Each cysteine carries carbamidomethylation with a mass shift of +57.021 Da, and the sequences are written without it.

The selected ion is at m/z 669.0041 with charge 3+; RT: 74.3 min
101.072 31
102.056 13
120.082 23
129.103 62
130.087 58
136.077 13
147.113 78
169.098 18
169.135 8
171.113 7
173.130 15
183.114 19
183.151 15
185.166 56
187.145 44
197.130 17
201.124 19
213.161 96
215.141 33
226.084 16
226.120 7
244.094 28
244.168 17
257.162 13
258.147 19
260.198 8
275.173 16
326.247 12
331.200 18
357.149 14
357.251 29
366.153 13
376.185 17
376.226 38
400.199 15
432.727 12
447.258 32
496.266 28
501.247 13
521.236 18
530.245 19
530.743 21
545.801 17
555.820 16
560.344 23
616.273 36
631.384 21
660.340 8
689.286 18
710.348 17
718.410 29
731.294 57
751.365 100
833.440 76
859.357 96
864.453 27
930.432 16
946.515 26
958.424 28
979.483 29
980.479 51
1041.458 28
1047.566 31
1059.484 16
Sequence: RDQTDDQVTIDSALATQK
Match probability: 99%
Formula: C81H137N25O34
Calculated monoisotopic mass: 2003.9760 Da
Precursor error: +7.2 ppm
Intensity explained: 62%
Backbone bonds with an ion: 15 of 17
Precursor neutral mass: 2003.990 Da
Stretches of unproven order: R1-Q3
Matched peaks: 101.072 [imm Q] | 129.103 [y1-H2O] | 130.087 [y1-NH3] | 147.113 [y1] | 173.130 [int(VT-CO)] | 183.114 [int(VT-H2O)] | 187.145 [int(TI-CO)] | 197.130 [int(TI-H2O)] | 201.124 [int(VT)] | 215.141 [int(TI)] | 244.094 [int(DQ)] | 257.162 [y2-H2O] | 258.147 [y2-NH3] | 275.173 [y2] | 357.149 [b6-H2O++] | 366.153 [b6++] | 376.226 [y3] | 400.199 [b3] | 447.258 [y4] | 501.247 [b4] | 521.236 [b9-H2O++] | 530.245 [b9++] | 530.743 [b9++ M+1] | 560.344 [y5] | 616.273 [b5] | 631.384 [y6] | 718.410 [y7] | 731.294 [b6] | 833.440 [y8] | 859.357 [b7] | 930.432 [a8] | 946.515 [y9] | 958.424 [b8] | 1041.458 [b9-H2O] | 1047.566 [y10] | 1059.484 [b9]

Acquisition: Organism(s): Homo sapiens. Conditions of this sample: method: Q Exactive, LC-MS/MS. Peptide fragmentation: HCD.